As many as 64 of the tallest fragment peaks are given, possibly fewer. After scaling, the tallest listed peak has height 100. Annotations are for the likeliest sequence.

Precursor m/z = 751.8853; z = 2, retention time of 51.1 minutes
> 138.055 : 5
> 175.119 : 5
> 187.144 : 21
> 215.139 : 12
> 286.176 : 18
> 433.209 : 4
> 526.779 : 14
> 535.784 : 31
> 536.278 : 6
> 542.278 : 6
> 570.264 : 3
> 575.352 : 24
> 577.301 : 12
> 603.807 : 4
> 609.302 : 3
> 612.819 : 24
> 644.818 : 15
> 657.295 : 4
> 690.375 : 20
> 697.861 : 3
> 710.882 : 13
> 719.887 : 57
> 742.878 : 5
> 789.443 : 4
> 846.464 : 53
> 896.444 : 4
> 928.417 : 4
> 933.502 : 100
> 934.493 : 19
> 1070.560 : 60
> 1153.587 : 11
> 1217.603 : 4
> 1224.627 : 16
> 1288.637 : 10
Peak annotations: y1 at 175.119 | a2 at 187.144 | b2 at 215.139 | b3 at 286.176 | b4 at 433.209 | y10-18^2+ at 526.779 | y10^2+ at 535.784 | a5 at 542.278 | b5 at 570.264 | y5 at 575.352 | y11-64^2+ at 577.301 | y11^2+ at 609.302 | y12-64^2+ at 612.819 | y12^2+ at 644.818 | b6 at 657.295 | y6 at 690.375 | parent-64^2+ at 719.887 | parent-18^2+ at 742.878 | y7 at 789.443 | y8 at 846.464 | b9 at 928.417 | y9 at 933.502 | y10 at 1070.560 | y11-64 at 1153.587 | y11 at 1217.603 | y12-64 at 1224.627 | y12 at 1288.637
Ranking:
* TIAM[+15.9949]HSGVDTSVLR (99%)
Modified residues: oxidation on M4
Formula: C62H107N19O22S
Monoisotopic mass: 1501.7559 Da
Matched intensity: 91%
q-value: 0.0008
From protein: Sestrin-2 (SESN2, P58004)
Residues: 377-390
Protein's organism: Homo sapiens
Measured neutral mass: 1501.756 Da
Peptide ends: one end was not made by the enzyme

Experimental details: Sampled organism(s): Homo sapiens. Conditions of this sample: strain: HepG2; material: cell lysate; extract: anti-Flag pull-down; time: 24 h after adenovirus. Protein cleavage by trypsin. Spectra were acquired by HCD fragmentation; the instrument was Orbitrap Fusion.